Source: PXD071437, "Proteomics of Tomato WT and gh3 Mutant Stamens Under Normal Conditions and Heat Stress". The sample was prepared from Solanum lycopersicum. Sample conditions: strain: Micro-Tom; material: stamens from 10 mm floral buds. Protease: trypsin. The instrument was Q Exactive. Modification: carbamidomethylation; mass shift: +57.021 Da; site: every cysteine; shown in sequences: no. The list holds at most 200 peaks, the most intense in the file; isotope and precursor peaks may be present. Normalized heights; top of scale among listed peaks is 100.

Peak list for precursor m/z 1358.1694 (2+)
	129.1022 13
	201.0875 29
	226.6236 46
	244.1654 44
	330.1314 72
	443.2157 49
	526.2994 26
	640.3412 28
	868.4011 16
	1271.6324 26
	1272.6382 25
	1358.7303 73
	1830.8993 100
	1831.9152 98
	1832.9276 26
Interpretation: AEEILNNTPDAYILQQFDNPANPK
Confidence: strong, 90%
Monoisotopic mass: 2714.3188 Da
Mass error: +2.0 ppm
Intensity explained: 82%
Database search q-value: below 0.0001
Protein match: Cysteine synthase (LOC101254617, A0A3Q7HLK8)
Protein positions: 196-219
Species: Solanum lycopersicum
Observed mass: 2714.324 Da
Order taken from the database: A1-E2, L5-T8, P9-I13, L14-D18, P20-N22, P23-K24
Interpreted peaks: y16 = 1830.8993; y16 isotope = 1831.9152; b3 = 330.1314; b4 = 443.2157; y2 = 244.1654; b2 = 201.0875; y6 = 640.3412; y5 = 526.2994; y11 = 1271.6324; y16 2nd isotope = 1832.9276; y11 isotope = 1272.6382; b8-NH3 = 868.4011; y1-H2O = 129.1022